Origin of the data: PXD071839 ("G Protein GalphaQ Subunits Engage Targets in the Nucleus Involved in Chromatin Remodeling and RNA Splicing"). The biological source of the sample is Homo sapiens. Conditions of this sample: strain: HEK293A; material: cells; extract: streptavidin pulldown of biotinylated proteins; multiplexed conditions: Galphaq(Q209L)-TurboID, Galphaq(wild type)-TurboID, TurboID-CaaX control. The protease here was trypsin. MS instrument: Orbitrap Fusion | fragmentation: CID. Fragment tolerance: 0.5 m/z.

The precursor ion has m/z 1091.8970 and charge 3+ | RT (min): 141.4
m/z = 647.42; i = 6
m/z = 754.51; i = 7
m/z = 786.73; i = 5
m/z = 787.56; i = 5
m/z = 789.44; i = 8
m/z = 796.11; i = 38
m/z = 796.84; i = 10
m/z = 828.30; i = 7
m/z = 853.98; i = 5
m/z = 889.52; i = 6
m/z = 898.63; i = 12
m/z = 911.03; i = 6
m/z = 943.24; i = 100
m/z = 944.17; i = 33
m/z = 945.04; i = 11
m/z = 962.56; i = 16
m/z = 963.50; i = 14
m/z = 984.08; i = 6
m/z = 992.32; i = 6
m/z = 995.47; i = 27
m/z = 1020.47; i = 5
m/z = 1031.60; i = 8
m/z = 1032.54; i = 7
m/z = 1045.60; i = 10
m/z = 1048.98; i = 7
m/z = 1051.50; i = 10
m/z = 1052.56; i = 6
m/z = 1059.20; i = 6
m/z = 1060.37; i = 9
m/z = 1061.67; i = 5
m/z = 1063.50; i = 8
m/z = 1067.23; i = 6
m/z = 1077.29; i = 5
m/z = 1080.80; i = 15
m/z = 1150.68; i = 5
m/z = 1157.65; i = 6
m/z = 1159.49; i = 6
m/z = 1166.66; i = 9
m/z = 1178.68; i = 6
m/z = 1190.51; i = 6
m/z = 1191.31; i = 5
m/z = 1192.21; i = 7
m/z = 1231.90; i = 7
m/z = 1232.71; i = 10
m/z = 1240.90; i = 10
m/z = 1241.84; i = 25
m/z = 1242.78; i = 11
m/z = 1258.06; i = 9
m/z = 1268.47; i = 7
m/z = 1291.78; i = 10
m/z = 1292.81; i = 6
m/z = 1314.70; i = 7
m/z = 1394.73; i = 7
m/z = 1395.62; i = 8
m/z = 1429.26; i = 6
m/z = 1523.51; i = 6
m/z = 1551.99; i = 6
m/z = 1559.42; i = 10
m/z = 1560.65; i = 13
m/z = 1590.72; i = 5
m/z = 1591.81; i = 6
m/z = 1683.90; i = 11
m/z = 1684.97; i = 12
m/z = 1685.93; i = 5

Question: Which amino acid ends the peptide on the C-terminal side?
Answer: Lysine, written K.

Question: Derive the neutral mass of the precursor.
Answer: From (m/z − 1.00728) × 3 we get 3272.669 Da.

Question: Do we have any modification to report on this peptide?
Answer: Yes; a TMTpro tag on the N-terminus, carbamidomethylation on C18 and a TMTpro tag on K23.

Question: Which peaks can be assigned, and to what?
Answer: [(647.42, "b3"), (754.51, "y4"), (796.11, "y11(2+)"), (889.52, "b5"), (992.32, "y14(2+)"), (1031.60, "b7"), (1051.50, "y6"), (1052.56, "y6 isotope"), (1157.65, "y17(2+)"), (1178.68, "b8"), (1192.21, "b18(2+)"), (1258.06, "y19(2+)"), (1291.78, "b9"), (1292.81, "b9 isotope"), (1590.72, "y11"), (1591.81, "y11 isotope"), (1683.90, "b12"), (1684.97, "b12 isotope")]

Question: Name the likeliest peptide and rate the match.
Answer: (tmtpro)-INDLEAAFIYNDPTLEVC(cam)HSESK(tmtpro)
Confidence in the match: confident